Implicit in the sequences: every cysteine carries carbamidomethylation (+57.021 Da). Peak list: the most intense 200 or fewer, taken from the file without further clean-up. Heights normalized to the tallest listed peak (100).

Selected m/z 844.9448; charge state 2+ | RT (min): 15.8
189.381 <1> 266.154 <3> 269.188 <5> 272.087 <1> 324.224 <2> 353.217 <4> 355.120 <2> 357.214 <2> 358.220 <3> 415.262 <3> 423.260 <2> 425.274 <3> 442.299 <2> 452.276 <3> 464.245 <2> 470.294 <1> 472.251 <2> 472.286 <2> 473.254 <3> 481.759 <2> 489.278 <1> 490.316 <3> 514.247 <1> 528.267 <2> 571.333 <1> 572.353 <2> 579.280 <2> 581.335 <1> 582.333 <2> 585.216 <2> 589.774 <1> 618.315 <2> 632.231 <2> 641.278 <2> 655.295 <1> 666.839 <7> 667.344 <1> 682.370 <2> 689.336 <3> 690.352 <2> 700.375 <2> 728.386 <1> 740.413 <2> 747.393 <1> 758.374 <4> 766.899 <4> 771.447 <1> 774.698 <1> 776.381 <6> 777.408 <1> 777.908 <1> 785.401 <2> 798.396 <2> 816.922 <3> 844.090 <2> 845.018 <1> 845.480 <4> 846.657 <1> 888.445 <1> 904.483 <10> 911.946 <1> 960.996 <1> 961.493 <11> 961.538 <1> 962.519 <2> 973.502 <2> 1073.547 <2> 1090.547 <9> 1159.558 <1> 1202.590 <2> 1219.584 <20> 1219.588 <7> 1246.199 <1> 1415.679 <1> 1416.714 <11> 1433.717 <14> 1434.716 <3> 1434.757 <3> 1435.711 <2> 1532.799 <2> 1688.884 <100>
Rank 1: GVVTLEEGKSAENSLR 99%
Modified residues: none | Monoisotopic mass: 1687.8741 Da | Share of listed intensity explained: 58% | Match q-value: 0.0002 | Observed mass: 1687.875 Da | Order not shown by the fragments: G1-V2, S10-A11, N13-R16
Explained peaks: b4 at 357.21; a5 at 442.30; b5 at 470.29; y4-NH3 at 472.25; y4 at 489.28; b6-H2O at 581.34; y5 at 618.32; y12^2 at 666.84; y12^2+i at 667.34; b7 at 728.39; y7-H2O at 758.37; y14^2 at 766.90; y7 at 776.38; b8 at 785.40; y8 at 904.48; y9 at 961.49; y10 at 1090.55; y11 at 1219.59; y13 at 1433.72; y13+i at 1434.72; y13+2i at 1435.71; y14 at 1532.80; precursor at 1688.88

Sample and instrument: The specimen is from Nicotiana benthamiana. Agroinfiltrated leaves; biotin 200 µM for 6 h; RIPA lysis, desalting, streptavidin bead enrichment, on-bead trypsin digestion; nanoElute 2 with timsTOF Pro 2, DDA. Anti-Flag immunoprecipitation runs on Q Exactive Plus. The sample: material: leaf; treatment: TurboID-EYFP-p14 (bait); extract: streptavidin enrichment of biotinylated proteins; dose: 200 µM biotin; time: 40 h post-infiltration plus 6 h biotin; method: timsTOF Pro 2, DDA. The digest was prepared with trypsin.